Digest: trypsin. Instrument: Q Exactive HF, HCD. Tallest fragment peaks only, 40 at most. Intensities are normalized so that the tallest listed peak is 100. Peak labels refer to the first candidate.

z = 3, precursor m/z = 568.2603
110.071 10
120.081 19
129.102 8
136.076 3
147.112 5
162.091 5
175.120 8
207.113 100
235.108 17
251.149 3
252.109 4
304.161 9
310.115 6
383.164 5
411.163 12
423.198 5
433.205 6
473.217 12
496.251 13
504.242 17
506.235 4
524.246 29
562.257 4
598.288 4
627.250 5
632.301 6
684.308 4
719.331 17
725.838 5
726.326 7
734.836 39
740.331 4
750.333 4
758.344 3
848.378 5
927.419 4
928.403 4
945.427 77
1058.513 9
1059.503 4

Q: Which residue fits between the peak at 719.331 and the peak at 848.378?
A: gap=129.047; residue=glutamate (E); residue mass=129.043

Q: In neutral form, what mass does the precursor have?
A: 1701.759 Da, which is the difference m/z − 1.00728 multiplied by 3.

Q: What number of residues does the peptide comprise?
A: Peptide length = 15 residues.

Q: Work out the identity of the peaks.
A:
175.120: y(1) +R
304.161: y(2) +E
433.205: y(3) +E
504.242: y(4) +A
632.301: y(5) +Q
719.331: y(6) +S
848.378: y(7) +E
945.427: y(8) +P
473.217: y(8)^2
1058.513: y(9) +L
598.288: y(10)^2 +H
684.308: y(12)^2 +GD
734.836: y(13)^2 +T
235.108: b(2) +SF
758.344: b(7)
927.419: y(8)-H2O
928.403: y(8)-NH3
725.838: y(13)-H2O^2
726.326: y(13)-NH3^2
627.250: b(6)-H2O
740.331: b(7)-H2O
207.113: a(2)
562.257: p-H2O^3
251.149: internal-HL
310.115: internal-GDH
411.163: internal-TGDH
423.198: internal-GDHL
110.071: Imm-H
120.081: Imm-F

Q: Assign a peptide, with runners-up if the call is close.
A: {"SFTGDHLPESQAEER": "confident"}